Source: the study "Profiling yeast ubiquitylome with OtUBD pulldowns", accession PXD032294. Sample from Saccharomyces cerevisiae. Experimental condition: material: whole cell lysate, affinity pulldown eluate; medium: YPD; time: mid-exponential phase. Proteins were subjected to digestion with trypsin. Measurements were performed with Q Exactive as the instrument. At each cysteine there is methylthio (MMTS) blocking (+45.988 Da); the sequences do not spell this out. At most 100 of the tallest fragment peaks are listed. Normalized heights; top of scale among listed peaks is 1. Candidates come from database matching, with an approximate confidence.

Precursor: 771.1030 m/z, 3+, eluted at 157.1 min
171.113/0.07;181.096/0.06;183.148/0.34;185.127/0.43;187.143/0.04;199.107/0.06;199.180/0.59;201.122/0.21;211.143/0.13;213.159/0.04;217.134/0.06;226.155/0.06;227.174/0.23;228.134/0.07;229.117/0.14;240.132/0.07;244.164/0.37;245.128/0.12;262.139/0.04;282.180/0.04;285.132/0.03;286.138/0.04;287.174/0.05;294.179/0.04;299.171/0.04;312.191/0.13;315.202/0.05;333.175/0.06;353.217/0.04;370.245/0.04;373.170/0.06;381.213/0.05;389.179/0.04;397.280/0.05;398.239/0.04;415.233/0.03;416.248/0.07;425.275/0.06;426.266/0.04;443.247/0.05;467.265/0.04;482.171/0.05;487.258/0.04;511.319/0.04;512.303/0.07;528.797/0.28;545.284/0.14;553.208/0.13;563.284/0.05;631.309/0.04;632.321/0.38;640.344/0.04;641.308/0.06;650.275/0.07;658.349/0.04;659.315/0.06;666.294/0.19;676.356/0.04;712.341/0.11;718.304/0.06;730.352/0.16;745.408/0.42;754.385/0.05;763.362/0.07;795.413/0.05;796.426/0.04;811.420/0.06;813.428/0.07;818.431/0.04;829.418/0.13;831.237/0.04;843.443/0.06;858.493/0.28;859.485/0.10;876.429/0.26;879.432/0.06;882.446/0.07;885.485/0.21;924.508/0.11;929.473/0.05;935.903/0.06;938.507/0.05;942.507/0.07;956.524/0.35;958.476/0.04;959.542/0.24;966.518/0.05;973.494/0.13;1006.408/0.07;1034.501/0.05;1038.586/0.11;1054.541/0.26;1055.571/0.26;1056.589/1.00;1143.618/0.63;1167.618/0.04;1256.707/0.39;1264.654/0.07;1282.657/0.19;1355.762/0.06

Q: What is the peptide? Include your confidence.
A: IISGMGVGGIAVLSPTLISETAPK
Confidence in the match: 0.99
Could also be: none

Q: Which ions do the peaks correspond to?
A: 171.113 (internal-GI) | 181.096 (internal-PT-H2O) | 185.127 (internal-IA) | 199.107 (internal-PT) | 199.180 (a2) | 201.122 (internal-IS) | 213.159 (internal-VL) | 226.155 (y2-H2O) | 227.174 (b2) | 228.134 (internal-GGI) | 244.164 (y2) | 286.138 (internal-SPT) | 294.179 (internal-PTL-H2O) | 299.171 (internal-GGIA) | 312.191 (internal-PTL) | 315.202 (y3) | 353.217 (b4-H2O) | 397.280 (internal-IAVL) | 398.239 (y4-H2O) | 416.248 (y4) | 425.275 (internal-PTLI) | 443.247 (internal-LISE) | 512.303 (internal-PTLIS) | 528.797 (y10++) | 545.284 (y5) | 632.321 (y6) | 640.344 (b7-H2O) | 658.349 (b7) | 745.408 (y7) | 754.385 (b9-H2O) | 858.493 (y8) | 885.485 (b10) | 938.507 (b11-H2O) | 942.507 (y9-NH3) | 956.524 (b11) | 959.542 (y9) | 1038.586 (y10-H2O) | 1055.571 (b12) | 1056.589 (y10) | 1143.618 (y11) | 1256.707 (y12) | 1355.762 (y13)

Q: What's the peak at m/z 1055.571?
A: m/z 1055.571: b12, the first 12 residues (IISGMGVGGIAV), charge 1+.

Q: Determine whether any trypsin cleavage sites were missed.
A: There are none.

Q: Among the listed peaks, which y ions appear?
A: y2, y3, y4, y5, y6, y7, y8, y9, y10, y11, y12 and y13.